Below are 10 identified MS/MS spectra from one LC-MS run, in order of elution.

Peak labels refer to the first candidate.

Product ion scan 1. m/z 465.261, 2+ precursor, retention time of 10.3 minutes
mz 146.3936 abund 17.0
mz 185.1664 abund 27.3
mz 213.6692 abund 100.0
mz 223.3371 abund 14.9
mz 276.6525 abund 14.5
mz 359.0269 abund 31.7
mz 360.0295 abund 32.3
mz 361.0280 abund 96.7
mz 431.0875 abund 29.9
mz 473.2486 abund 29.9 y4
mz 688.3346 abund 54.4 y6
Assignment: LKNTPNSR
Reliability: probable, 90%
Bonds covered: 2 of 7; Organism: Mycobacterium tuberculosis

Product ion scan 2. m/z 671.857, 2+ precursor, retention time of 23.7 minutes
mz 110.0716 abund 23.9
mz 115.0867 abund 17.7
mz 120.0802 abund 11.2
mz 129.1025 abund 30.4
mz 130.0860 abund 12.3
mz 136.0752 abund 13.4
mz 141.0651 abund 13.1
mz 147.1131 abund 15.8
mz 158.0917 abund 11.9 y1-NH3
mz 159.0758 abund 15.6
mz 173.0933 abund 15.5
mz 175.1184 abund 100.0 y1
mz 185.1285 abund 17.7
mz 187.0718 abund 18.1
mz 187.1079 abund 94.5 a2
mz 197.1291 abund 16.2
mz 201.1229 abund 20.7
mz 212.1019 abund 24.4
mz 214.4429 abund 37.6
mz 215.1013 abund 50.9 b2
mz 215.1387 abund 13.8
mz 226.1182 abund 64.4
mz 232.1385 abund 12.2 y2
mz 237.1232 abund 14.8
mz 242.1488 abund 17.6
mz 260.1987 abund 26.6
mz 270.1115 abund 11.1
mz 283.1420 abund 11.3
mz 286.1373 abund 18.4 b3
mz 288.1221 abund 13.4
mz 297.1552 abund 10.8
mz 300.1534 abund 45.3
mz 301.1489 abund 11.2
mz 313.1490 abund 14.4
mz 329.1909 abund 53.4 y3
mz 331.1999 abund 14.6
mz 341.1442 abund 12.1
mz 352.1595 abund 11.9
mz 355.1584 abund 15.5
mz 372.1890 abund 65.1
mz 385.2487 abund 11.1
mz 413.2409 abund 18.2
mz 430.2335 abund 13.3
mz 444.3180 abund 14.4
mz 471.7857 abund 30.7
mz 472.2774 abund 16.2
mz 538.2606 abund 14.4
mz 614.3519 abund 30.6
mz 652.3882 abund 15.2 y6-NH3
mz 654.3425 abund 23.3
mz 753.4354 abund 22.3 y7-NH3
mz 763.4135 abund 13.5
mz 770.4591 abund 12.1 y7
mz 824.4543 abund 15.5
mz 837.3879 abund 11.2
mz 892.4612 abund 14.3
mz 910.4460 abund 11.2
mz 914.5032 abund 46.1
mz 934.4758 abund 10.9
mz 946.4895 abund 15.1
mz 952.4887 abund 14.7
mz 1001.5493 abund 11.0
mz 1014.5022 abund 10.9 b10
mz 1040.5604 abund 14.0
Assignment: DVADTATALRPGR
Reliability: confident, 99%
Bonds covered: 6 of 12; Organism: Mycobacterium tuberculosis

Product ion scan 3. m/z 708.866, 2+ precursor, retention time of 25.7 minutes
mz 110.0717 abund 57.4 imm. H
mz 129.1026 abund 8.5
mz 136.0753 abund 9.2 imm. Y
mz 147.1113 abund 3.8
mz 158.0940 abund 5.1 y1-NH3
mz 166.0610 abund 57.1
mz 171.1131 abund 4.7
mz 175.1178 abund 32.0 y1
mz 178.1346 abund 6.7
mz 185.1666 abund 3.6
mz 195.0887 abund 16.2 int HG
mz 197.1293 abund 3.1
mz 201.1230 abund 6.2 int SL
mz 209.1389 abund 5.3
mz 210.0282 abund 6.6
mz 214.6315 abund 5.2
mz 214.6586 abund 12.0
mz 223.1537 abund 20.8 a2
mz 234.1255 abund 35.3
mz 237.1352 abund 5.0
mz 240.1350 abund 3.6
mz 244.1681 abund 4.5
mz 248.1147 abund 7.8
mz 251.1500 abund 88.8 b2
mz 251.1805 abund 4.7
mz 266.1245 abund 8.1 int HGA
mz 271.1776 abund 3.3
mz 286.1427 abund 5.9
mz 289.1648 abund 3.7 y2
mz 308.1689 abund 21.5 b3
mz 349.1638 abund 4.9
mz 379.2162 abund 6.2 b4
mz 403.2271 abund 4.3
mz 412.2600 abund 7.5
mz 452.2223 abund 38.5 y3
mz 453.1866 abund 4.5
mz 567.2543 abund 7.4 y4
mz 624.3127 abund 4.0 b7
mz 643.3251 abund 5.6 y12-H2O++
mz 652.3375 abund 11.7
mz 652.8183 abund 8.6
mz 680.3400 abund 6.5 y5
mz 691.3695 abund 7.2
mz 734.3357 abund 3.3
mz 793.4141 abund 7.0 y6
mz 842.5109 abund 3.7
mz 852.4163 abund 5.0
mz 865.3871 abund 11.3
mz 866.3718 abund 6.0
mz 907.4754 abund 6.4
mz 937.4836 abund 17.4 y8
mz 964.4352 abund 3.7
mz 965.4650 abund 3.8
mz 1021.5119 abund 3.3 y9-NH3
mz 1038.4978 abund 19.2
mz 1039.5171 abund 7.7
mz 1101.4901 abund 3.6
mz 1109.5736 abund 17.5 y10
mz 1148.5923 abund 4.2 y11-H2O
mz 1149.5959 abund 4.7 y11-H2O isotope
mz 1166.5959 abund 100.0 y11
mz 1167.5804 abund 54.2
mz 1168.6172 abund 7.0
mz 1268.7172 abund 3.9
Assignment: IHGATGSLIDYNR
Reliability: confident, 99%
Bonds covered: 10 of 12; Organism: Mycobacterium tuberculosis

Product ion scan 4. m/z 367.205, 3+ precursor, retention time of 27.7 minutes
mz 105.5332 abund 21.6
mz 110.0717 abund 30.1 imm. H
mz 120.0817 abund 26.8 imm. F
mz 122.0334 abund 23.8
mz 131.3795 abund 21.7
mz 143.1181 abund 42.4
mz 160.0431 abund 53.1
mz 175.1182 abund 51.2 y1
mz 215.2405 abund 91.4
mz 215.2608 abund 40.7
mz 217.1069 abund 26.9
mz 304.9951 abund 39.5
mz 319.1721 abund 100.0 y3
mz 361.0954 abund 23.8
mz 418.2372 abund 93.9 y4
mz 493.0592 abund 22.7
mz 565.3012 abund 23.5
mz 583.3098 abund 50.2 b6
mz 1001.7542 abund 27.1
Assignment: AGHFGLVVGSR
Reliability: probable, 90%
Bonds covered: 4 of 10

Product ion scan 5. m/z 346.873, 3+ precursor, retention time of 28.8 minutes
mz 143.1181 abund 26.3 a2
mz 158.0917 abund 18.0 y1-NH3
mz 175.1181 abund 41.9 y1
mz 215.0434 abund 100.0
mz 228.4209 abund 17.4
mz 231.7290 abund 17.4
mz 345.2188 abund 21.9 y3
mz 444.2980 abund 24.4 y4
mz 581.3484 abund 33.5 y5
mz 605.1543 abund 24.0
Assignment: GLTSVHVAVR
Reliability: probable, 90%
Bonds covered: 4 of 9; Organism: Mycobacterium tuberculosis

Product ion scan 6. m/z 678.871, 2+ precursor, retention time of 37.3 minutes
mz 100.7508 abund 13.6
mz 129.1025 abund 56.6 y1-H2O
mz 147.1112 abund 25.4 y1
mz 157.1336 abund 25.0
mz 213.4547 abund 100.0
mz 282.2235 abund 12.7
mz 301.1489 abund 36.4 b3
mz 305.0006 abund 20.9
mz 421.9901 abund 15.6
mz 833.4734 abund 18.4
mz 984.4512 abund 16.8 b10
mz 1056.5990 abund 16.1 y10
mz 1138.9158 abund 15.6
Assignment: KGDPTLDAGELLK
Reliability: probable, 90%
Bonds covered: 3 of 12; Organism: Mycobacterium tuberculosis

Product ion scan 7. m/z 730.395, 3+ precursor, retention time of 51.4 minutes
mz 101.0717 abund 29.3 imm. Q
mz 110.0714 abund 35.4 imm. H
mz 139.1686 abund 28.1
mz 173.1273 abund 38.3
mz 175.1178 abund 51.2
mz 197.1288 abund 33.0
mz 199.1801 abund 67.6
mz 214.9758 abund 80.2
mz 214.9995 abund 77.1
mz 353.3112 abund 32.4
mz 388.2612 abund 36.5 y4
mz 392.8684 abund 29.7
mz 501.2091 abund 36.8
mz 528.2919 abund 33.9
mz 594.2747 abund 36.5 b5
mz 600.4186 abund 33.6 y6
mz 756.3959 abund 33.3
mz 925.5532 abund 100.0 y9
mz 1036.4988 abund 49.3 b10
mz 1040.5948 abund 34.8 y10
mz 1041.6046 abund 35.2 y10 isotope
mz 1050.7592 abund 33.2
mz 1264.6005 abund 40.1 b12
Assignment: DRHANLGSGQIDPDLLVAAVK
Reliability: probable, 90%
Bonds covered: 6 of 20; Organism: Mycobacterium tuberculosis

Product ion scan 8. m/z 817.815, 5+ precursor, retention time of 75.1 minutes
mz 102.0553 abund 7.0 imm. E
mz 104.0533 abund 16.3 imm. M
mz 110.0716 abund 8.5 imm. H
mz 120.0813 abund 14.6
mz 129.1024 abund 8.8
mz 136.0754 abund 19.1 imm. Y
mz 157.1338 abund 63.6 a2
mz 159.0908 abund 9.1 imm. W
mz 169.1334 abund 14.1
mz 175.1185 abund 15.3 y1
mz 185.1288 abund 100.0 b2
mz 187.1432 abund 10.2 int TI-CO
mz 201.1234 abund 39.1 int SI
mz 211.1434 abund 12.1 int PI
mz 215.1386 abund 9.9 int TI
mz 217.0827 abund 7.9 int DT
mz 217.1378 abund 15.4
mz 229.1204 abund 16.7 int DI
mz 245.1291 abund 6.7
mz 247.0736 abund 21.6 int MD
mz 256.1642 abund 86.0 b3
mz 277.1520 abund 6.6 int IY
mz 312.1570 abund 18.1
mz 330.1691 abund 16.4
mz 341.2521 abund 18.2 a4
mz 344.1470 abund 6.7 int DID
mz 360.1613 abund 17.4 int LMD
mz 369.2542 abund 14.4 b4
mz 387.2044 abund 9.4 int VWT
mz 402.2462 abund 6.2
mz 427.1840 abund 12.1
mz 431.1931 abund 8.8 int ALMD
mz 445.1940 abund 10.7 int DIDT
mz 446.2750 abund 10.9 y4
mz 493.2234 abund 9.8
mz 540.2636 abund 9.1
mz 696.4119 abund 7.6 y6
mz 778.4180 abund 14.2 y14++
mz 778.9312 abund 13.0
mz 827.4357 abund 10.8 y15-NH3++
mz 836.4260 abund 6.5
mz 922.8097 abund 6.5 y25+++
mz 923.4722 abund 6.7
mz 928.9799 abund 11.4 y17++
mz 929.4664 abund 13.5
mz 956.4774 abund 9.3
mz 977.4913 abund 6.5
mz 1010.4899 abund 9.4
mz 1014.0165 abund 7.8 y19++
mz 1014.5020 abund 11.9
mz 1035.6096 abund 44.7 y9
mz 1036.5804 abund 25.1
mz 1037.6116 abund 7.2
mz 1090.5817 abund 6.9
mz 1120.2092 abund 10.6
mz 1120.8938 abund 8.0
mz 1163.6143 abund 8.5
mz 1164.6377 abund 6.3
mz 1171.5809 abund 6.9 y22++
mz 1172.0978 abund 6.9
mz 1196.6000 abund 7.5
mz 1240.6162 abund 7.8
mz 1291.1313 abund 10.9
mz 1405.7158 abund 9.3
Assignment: LAALMDIDTIYVWTHDSIGLGEDGPTHQPIEHLSALR
Reliability: probable, 90%
Bonds covered: 12 of 36; Organism: Mycobacterium tuberculosis

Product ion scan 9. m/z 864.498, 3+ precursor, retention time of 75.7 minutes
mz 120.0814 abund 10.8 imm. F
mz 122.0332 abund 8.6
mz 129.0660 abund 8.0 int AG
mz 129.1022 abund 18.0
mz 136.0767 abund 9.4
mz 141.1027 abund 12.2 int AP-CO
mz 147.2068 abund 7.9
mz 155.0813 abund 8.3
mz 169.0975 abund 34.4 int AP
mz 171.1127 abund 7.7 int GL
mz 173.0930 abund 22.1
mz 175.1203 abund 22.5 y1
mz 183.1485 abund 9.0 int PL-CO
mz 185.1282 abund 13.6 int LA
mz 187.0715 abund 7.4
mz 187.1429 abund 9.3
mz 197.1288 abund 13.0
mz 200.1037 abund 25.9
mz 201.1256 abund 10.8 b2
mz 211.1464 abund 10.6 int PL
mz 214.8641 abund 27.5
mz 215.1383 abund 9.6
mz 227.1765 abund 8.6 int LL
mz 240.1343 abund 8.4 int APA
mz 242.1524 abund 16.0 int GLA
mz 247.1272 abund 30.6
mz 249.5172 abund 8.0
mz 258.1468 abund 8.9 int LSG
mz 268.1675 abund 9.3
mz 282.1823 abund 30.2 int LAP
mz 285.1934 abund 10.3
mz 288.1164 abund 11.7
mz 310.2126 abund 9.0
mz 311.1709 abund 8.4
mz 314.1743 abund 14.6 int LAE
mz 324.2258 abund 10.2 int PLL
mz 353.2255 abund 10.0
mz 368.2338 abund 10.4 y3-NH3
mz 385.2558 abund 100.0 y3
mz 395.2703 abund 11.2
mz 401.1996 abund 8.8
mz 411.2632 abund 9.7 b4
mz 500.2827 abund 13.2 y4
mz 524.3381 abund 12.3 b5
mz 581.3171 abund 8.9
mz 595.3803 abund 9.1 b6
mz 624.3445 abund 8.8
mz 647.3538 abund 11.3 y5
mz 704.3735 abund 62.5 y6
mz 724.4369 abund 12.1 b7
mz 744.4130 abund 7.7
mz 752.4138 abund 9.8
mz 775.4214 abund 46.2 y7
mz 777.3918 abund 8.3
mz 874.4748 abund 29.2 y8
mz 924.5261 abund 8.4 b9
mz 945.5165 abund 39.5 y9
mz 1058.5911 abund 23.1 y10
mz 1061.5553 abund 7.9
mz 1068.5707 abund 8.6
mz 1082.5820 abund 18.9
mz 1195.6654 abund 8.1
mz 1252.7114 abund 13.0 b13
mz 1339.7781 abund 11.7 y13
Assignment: LSPLLAESLSGLAPALIAVAGFDPLR
Reliability: confident, 99%
Bonds covered: 16 of 25; Organism: Mycobacterium tuberculosis

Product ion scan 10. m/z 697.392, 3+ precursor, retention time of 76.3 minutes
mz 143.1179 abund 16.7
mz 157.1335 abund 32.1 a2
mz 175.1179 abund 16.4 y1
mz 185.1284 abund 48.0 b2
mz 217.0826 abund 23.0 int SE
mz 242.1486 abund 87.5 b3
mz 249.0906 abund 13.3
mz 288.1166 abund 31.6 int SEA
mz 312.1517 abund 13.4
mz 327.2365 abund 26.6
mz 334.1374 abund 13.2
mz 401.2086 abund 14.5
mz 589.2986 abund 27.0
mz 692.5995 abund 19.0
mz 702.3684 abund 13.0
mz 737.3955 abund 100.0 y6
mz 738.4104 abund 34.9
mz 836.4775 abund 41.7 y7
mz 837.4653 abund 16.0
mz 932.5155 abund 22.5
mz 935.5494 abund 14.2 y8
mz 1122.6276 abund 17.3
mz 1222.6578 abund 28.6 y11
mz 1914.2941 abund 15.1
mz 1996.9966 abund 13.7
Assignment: LAGLLSEALTDAVVPHQISR
Reliability: probable, 90%
Bonds covered: 7 of 19; Organism: Mycobacterium tuberculosis

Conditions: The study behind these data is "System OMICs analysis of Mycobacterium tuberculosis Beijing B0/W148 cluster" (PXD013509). Species sampled: Mycobacterium tuberculosis. Cells grown statically in Middlebrook 7H9 with OADC, bead-beating lysis, SDS/DTT, 1D SDS-PAGE, in-gel trypsin digestion (fractionated or total load), C18 cleanup; nano-LC C18 with Q Exactive HF, data-dependent top-25 HCD. The sample: material: cells; medium: Middlebrook 7H9 with OADC; extract: whole-cell lysate, in-gel trypsin digest. The protease here was trypsin.